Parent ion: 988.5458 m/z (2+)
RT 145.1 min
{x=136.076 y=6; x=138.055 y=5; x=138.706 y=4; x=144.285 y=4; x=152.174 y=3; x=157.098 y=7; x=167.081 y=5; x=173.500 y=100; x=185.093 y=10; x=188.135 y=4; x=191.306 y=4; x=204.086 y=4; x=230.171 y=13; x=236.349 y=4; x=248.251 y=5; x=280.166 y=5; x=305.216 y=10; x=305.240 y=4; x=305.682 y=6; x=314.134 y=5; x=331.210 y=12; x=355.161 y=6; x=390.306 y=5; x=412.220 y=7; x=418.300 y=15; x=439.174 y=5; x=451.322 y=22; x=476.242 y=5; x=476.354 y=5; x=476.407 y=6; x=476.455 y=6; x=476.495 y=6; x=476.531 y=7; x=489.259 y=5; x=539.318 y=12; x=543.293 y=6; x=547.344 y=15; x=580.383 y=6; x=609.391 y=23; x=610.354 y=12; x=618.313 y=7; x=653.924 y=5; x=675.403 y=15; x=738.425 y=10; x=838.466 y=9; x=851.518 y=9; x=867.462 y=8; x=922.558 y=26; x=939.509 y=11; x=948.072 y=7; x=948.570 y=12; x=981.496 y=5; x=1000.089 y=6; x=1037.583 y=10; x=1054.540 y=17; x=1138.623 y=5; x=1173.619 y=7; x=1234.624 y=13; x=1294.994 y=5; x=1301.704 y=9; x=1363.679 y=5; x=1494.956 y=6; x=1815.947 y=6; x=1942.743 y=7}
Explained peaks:
Imm-Y	136.076
tag ion	305.216
a1+	390.306
b1+	418.300
y1+	451.322
b2+	547.344
y3+	609.391
b3+	675.403
b4+	838.466
y5+	851.518
y6+	922.558
b5+	939.509
y7+	1037.583
b6+	1054.540
y8+	1138.623
y9+	1301.704
Proposed peptides:
1. [TMTpro]-LEQYTN[Deamidated]AIEGTK[TMTpro], 99%
Modified residues: a TMTpro tag on the N-terminus, deamidation on N6 and a TMTpro tag on K12
Formula: C75[13C]14H144N16[15N]4O29
Monoisotopic mass: 1975.0759 Da
Precursor mass error: +0.6 ppm
Intensity explained: 34%
Cleavages seen: 9 of 11
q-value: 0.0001
Source protein: Caldesmon 1 (Cald1, E9QA15)
Position in protein: 654-665
Taxon: Mus musculus

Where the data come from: Derived from Mus musculus. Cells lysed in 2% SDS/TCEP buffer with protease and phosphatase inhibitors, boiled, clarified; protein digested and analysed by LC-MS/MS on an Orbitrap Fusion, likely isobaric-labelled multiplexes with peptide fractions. Digestion protease: trypsin. The peptide ions were fragmented by HCD; the mass spectrometer was Orbitrap Fusion.